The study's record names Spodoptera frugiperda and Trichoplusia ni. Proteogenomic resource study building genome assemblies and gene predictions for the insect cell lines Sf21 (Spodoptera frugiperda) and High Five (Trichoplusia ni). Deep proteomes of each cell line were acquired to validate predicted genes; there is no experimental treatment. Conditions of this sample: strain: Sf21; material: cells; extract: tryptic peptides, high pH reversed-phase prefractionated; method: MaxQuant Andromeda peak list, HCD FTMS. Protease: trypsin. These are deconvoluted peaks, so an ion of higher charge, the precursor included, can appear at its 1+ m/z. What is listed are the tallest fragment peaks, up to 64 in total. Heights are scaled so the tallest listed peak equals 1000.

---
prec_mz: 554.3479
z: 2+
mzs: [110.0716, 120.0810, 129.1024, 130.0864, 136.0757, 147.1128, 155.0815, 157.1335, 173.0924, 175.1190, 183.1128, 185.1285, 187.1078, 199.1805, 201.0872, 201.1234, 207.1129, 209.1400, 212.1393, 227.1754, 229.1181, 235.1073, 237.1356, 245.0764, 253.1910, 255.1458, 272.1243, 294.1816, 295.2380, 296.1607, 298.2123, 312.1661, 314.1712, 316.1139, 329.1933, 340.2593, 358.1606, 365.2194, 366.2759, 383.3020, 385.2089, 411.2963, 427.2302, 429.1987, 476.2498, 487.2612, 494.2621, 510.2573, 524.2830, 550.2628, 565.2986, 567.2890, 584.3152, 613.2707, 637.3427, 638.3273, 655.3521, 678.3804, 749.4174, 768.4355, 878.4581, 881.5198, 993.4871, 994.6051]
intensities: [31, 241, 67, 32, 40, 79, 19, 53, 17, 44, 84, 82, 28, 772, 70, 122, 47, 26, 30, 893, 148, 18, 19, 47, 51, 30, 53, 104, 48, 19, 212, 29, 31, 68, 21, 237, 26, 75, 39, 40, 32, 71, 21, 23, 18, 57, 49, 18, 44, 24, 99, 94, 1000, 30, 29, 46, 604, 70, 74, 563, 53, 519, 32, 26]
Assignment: LLLLAPGTGPR
Confidence: 99%
PTMs: none
Share of listed intensity explained: 70%
Bond coverage: 8 of 10
Annotated peaks: 155.0815 int PG, 157.1335 int LA-CO, 175.1190 y1+, 185.1285 int LA, 199.1805 a2+, 227.1754 b2+, 255.1458 y2-NH3+, 298.2123 int LLA, 312.1661 y3-NH3+, 329.1933 y3+, 340.2593 b3+, 411.2963 int LLLA, 487.2612 y5+, 567.2890 y6-NH3+, 584.3152 y6+, 637.3427 y7-H2O+, 638.3273 y7-NH3+, 655.3521 y7+, 768.4355 y8+, 881.5198 y9+, 994.6051 y10+